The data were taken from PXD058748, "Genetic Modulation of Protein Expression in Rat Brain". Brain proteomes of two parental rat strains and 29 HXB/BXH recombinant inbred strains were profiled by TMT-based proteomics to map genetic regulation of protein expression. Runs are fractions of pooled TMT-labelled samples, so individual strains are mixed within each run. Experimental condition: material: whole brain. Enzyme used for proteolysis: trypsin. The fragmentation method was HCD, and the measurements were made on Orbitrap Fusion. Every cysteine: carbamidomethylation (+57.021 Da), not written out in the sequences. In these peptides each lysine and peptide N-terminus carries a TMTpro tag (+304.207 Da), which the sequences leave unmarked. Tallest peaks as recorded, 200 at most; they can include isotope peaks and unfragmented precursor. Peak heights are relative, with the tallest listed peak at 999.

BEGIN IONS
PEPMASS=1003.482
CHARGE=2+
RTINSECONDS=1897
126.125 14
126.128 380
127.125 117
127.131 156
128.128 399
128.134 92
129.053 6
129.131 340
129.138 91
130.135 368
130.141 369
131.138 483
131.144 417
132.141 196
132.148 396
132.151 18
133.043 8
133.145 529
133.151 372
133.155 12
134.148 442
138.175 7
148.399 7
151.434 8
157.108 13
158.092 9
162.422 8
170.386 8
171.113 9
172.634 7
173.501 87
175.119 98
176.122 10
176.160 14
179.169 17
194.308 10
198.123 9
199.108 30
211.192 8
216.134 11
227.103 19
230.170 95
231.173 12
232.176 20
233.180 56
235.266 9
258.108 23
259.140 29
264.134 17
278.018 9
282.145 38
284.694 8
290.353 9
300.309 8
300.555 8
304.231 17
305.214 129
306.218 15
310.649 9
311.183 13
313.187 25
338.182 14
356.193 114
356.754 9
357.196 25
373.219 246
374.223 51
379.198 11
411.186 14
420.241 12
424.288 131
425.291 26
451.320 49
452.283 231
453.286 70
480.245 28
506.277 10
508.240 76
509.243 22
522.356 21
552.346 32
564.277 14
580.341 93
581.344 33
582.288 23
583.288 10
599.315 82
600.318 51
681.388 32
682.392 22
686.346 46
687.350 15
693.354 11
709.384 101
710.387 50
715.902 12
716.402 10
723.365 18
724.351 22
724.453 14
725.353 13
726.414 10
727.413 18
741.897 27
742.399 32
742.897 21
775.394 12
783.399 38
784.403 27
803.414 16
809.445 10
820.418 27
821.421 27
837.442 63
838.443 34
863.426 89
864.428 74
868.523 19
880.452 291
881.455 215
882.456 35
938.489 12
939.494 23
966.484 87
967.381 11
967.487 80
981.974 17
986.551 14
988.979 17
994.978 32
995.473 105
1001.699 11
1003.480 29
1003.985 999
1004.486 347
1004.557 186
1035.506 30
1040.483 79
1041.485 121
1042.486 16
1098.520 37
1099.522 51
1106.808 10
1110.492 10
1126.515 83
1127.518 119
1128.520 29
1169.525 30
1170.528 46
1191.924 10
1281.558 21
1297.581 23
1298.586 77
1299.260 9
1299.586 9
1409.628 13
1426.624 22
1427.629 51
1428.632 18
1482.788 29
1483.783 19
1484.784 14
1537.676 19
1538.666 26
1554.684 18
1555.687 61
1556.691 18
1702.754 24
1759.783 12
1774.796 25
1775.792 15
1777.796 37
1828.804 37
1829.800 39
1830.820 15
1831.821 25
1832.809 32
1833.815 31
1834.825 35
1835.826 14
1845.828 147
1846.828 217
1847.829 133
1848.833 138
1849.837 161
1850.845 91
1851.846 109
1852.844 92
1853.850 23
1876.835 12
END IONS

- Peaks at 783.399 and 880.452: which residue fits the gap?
  Observed difference: 97.053. Matching residue: proline (P). Residue mass: 97.053.

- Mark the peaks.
  175.119 is y1+ +R; 373.219 is y3+ +PT; 599.315 is y5+ +PE; 686.346 is y6+ +S; 783.399 is y7+ +P; 880.452 is y8+ +P; 1040.483 is y9+ +C; 1169.525 is y10+ +E; 1297.581 is y11+ +Q; 1426.624 is y12+ +E; 1554.684 is y13+ +Q; 452.283 is b1+ +F; 580.341 is b2+ +Q; 709.384 is b3+ +E; 837.442 is b4+ +Q; 966.484 is b5+ +E; 1126.515 is b6+ +C; 157.108 is y1-H2O+; 158.092 is y1-NH3+; 259.140 is y2-NH3+; 356.193 is y3-NH3+; 582.288 is y5-NH3+; 863.426 is y8-NH3+; 820.418 is b4-NH3+; 424.288 is a1+; 552.346 is a2+; 681.388 is a3+; 809.445 is a4+; 938.489 is a5+; 1098.520 is a6+; 994.978 is precursor-NH3++; 1003.480 is precursor++; 171.113 is int. PT-CO; 199.108 is int. PT; 227.103 is int. PE; 258.108 is int. QE; 264.134 is int. PPS-H2O; 282.145 is int. PPS; 379.198 is int. PPSP; 411.186 is int. PSPE; 508.240 is int. PPSPE; 133.043 is C(cam) immonium; 305.214 is tag ion; 126.125 is tag reporter; 126.128 is tag reporter; 127.125 is tag reporter; 127.131 is tag reporter; 128.128 is tag reporter; 128.134 is tag reporter; 129.131 is tag reporter; 129.138 is tag reporter; 130.135 is tag reporter; 130.141 is tag reporter; 131.138 is tag reporter; 131.144 is tag reporter; 132.141 is tag reporter; 132.148 is tag reporter; 132.151 is tag reporter; 133.145 is tag reporter; 133.151 is tag reporter; 133.155 is tag reporter; 134.148 is tag reporter; 176.122 is y1+ isotope; 306.218 is tag ion isotope; 357.196 is y3-NH3+ isotope; 374.223 is y3+ isotope; 425.291 is a1+ isotope; 453.286 is b1+ isotope; 509.243 is int. PPSPE isotope; 581.344 is b2+ isotope; 583.288 is y5-NH3+ isotope; 600.318 is y5+ isotope; 682.392 is a3+ isotope; 687.350 is y6+ isotope; 710.387 is b3+ isotope; 784.403 is y7+ isotope; 821.421 is b4-NH3+ isotope; 838.443 is b4+ isotope; 864.428 is y8-NH3+ isotope; 881.455 is y8+ isotope; 882.456 is y8+ 2nd isotope; 967.487 is b5+ isotope; 1099.522 is a6+ isotope

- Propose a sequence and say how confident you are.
  FQEQECPPSPEPTR
Posterior probability: 0.99
Runners-up: none in contention

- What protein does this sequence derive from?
  RCG40097 (Rras2, F7ESH4), residues 178 to 191.

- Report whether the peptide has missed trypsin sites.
  There are none.